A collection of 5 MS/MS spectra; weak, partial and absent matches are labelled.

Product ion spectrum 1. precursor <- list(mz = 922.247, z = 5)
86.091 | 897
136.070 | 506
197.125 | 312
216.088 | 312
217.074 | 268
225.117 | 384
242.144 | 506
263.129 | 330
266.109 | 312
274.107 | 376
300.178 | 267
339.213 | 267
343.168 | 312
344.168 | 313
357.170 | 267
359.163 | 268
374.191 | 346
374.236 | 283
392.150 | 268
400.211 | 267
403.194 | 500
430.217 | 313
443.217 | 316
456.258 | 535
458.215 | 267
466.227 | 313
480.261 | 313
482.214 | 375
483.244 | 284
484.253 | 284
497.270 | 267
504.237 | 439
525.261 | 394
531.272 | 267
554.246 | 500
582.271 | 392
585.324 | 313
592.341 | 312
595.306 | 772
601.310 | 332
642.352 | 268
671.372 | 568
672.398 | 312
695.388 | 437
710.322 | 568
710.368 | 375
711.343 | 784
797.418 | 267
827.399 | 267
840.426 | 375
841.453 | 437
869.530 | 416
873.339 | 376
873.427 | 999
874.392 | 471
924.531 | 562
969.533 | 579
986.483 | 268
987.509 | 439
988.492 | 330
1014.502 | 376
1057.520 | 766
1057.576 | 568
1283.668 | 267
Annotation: 482.214 = y3, 595.306 = y4, 601.310 = b6, 710.322 = y5, 827.399 = b8, 986.483 = y7, 1057.520 = y8
First choice: VSDTVVEPYNATLSIHQLVENTDETYC(cam)IDNEALYDIC(cam)FR
Confidence: toss-up, 60%
Also possible: another sequence or form [toss-up, 40%]

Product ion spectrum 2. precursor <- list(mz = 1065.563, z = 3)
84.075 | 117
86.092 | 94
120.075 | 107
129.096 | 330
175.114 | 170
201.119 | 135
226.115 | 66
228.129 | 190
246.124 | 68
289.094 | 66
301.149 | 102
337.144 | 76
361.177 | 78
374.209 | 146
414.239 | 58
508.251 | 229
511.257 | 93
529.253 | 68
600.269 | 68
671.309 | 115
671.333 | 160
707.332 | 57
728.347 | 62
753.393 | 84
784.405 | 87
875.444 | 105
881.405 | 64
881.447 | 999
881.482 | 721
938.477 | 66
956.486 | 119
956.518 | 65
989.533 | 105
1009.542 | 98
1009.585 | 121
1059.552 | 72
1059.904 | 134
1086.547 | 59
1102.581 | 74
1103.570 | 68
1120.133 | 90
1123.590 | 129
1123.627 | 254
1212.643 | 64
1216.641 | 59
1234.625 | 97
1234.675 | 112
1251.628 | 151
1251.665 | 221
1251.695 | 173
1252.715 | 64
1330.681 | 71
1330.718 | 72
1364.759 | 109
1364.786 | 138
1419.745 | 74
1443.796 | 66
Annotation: 361.177 = y3, 374.209 = PLY internal, 414.239 = b4, 508.251 = y4, 511.257 = b5-H2O, 529.253 = b5, 671.309 = y5, 753.393 = b7-H2O, 784.405 = y6, 881.447 = y7, 938.477 = b9-H2O, 956.486 = b9, 1009.542 = y8, 1059.552 = p-H2O^3+, 1123.590 = y9, 1212.643 = y20^2+, 1216.641 = b11, 1234.625 = y10-NH3, 1251.665 = y10, 1330.681 = b12, 1364.759 = y11, 1419.745 = y24^2+
First choice: EVKGDLENAFLNLVQC(cam)IQNKPLYFADR
Confidence: near certain, 99%
Also possible: -
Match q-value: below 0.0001
Protein match: Annexin A2 (ANXA2, P07355)

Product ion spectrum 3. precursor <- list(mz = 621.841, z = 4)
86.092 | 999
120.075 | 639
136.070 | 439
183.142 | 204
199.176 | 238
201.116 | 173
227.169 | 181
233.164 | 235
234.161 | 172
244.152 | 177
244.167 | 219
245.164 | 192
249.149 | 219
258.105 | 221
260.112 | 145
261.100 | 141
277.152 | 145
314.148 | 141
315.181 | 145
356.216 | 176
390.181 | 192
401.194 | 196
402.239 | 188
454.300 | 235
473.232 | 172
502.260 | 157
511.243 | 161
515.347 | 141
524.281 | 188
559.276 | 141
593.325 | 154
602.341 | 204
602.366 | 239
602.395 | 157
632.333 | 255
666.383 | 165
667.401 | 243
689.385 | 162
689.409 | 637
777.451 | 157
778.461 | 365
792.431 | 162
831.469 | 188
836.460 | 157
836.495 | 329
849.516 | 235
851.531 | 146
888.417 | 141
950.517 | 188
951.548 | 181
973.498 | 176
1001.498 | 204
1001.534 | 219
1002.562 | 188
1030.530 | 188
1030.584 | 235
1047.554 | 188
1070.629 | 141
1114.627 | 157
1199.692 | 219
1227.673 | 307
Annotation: 356.216 = b3, 402.239 = y3, 524.281 = y9^2+, 602.366 = y5, 689.385 = y6, 777.451 = y14-NH3^2+, 836.460 = y7, 950.517 = y8, 1030.530 = y9-NH3, 1047.554 = y9, 1227.673 = b11
First choice: LLEGEESRISLPLPNFSSLNLR
Confidence: very likely, 90%
Also possible: -
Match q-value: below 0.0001
Protein match: Vimentin (VIM, P08670)

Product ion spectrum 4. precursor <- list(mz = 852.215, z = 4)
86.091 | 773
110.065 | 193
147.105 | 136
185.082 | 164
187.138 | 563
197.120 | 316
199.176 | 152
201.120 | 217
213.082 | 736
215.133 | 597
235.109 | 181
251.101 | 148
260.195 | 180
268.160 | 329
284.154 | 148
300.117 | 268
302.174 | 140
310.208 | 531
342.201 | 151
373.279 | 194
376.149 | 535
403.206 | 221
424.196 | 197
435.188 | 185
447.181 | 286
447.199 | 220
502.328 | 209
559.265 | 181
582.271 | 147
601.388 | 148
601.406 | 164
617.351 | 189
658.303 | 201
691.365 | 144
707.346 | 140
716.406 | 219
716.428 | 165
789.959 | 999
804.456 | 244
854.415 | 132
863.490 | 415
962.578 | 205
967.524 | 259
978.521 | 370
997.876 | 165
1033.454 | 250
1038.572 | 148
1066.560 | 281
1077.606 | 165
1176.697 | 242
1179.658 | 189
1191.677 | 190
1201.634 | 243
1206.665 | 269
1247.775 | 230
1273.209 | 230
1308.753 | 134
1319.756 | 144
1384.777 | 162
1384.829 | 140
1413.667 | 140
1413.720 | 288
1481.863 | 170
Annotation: 260.195 = y2, 302.174 = TIS internal, 310.208 = b3-H2O, 373.279 = y3, 502.328 = y4, 601.388 = y5, 716.428 = y6, 789.959 = y14^2+, 863.490 = y7, 962.578 = y8, 997.876 = y28^3+, 1176.697 = y10, 1191.677 = y23^2+, 1273.209 = y24^2+, 1384.777 = y12, 1481.863 = y13
First choice: LTISPDYAYGATGHPGIIPPHATLVFDVELLK
Confidence: very likely, 90%
Also possible: -
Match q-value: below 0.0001

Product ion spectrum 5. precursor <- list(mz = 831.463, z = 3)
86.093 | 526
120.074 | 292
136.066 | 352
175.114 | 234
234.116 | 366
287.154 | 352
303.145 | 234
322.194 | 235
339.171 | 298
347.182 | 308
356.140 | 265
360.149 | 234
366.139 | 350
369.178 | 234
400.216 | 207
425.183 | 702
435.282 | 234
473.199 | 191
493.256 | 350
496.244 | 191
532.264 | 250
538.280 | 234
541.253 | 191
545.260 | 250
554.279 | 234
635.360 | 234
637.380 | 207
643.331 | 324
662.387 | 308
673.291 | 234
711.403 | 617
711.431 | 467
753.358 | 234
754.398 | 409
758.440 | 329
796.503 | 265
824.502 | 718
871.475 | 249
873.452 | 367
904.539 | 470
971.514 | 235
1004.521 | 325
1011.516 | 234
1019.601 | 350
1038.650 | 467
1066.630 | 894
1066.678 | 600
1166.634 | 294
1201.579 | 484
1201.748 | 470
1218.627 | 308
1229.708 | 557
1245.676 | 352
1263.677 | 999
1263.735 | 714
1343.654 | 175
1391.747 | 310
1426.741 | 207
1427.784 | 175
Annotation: 662.387 = y5, 711.403 = b7, 796.503 = a8, 824.502 = b8, 904.539 = y7, 1066.630 = b10, 1166.634 = y9, 1229.708 = b11, 1245.676 = y10-H2O, 1263.677 = y10, 1426.741 = y11
First choice: VRVPTTGIIEYPFDLENIIFR
Confidence: very likely, 90%
Also possible: -
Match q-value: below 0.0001

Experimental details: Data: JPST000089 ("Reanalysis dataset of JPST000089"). The material is from Homo sapiens. Sample details: strain: TIG-120; material: dermal fibroblast cells. Proteins were digested with trypsin. The instrument was TripleTOF 5600.